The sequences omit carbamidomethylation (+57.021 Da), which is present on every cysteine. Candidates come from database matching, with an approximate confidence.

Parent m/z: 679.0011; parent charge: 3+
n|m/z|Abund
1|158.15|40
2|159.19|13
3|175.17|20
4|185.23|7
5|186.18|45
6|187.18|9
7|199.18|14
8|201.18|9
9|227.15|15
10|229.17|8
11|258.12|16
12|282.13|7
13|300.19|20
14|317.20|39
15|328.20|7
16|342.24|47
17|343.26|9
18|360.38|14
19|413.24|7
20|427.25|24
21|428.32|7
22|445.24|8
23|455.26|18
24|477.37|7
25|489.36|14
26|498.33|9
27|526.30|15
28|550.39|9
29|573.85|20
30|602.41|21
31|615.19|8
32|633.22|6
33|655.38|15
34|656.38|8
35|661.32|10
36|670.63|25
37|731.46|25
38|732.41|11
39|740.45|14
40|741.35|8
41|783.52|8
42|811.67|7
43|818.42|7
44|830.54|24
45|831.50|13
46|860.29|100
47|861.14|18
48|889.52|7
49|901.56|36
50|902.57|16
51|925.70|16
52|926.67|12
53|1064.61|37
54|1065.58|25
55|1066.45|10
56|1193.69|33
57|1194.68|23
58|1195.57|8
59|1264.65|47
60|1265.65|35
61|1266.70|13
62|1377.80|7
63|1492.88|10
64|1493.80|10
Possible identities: {"NAMPEDIAEYAVEIEGKR": 0.99}
Elemental formula: C87H139N23O31S
Theoretical neutral mass: 2033.9728 Da
Precursor mass error: +4.3 ppm
Bonds covered: 15 of 17
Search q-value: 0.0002
From protein: Titin (TTN, Q8WZ42)
Position in protein: 12295-12312
Taxon: Homo sapiens
Neutral mass: 2033.981 Da
Order taken from the database: N1-A2, G16-K17
Annotated peaks: {"a2": 158.15, "y1": 175.17, "b2": 186.18, "b3-NH3": 300.19, "b3": 317.20, "y3-H2O": 342.24, "y3": 360.38, "b9-H2O++": 477.37, "y4": 489.36, "y13+++": 498.33, "b5-NH3": 526.30, "y15+++": 573.85, "y5": 602.41, "y11++": 633.22, "y6": 731.46, "y6 M+1": 732.41, "y14++": 811.67, "y7": 830.54, "y7 M+1": 831.50, "y15++": 860.29, "y8": 901.56, "y8 M+1": 902.57, "y16++": 925.70, "y9": 1064.61, "y9 M+1": 1065.58, "y10": 1193.69, "y10 M+1": 1194.68, "y11": 1264.65, "y11 M+1": 1265.65, "y12": 1377.80, "y13": 1492.88, "y13 M+1": 1493.80}

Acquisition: This one is from Homo sapiens. The sample: material: skeletal muscle biopsy; clinical group: healthy (no neuromuscular disorder); extract: whole tissue protein lysate, tryptic digest. Proteolysis: trypsin. Spectra were acquired by HCD fragmentation; the instrument was Orbitrap Fusion Lumos. The fragment scans are low resolution (about ±0.5 m/z).